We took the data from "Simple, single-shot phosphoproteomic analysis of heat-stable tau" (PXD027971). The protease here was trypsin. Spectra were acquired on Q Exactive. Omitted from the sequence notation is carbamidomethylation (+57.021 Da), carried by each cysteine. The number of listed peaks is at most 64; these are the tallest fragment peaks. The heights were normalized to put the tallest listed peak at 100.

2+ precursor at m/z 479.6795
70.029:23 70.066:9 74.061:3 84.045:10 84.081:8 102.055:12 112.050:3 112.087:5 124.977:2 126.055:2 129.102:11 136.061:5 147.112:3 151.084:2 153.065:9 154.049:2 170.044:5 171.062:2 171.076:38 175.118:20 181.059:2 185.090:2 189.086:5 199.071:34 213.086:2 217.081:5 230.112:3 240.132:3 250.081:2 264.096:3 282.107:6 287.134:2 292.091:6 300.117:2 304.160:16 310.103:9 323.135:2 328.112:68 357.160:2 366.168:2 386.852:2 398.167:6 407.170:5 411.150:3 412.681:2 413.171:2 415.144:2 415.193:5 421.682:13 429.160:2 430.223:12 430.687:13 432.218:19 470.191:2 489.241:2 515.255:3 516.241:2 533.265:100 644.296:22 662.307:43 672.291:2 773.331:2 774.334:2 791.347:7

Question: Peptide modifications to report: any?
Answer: Yes. Mods: phosphorylation on S1.

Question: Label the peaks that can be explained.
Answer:
175.12  y1 +R
304.16  y2 +E
432.22  y3 +Q
533.27  y4 +T
662.31  y5 +E
791.35  y6 +E
287.13  y2-NH3
415.19  y3-NH3
515.26  y4-H2O
516.24  y4-NH3
644.30  y5-H2O
199.07  b2-H3PO4
328.11  b3-H3PO4
429.16  b4-H3PO4
430.69  p-H3PO4^2
230.11  int. TQ
74.06  imm(T)
84.05  imm(E-H2O)
102.06  imm(E)
112.09  imm(R-NH3)

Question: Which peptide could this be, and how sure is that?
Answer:
1. S(+79.97)EETQER	99%

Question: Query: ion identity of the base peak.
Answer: m/z 533.265 is labelled y4, which refers to the last 4 residues (TQER), charge 1+.

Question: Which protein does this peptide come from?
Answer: Eukaryotic translation initiation factor 4B (EIF4B, I0FPS4, Macaca mulatta), residues 405 to 411; number of other genes with the same peptide: 2.